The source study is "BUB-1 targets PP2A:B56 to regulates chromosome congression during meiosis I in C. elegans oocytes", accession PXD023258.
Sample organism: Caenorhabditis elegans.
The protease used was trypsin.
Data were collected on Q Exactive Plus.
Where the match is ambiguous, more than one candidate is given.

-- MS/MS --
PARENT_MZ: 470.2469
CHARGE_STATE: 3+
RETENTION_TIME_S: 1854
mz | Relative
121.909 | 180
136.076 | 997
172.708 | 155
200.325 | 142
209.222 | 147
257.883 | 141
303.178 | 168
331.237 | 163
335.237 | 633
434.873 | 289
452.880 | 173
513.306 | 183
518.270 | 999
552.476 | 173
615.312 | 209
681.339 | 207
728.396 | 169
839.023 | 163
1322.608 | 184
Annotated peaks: 303.18 -> y_3+ | 518.27 -> y_5+ | 681.34 -> y_6+ | 615.31 -> b_7+ | 728.40 -> b_8+ | 136.08 -> imm(Y)
Match: KGPSASSLYSQGAR (confidence 0.90)
PTMs: none
Formula: C59H97N19O21
Calculated mass: 1407.7106 Da
Precursor error: +5.8 ppm
Intensity explained: 50%
Bond coverage: 4 of 13
From protein: Anillin-like protein 1 (ani-1, Q9XTT4)
Location: 561-574
Species: Caenorhabditis elegans
Measured neutral mass: 1407.719 Da
Order not fixed by the main ion series: K1-S7, S10-Q11, G12-R14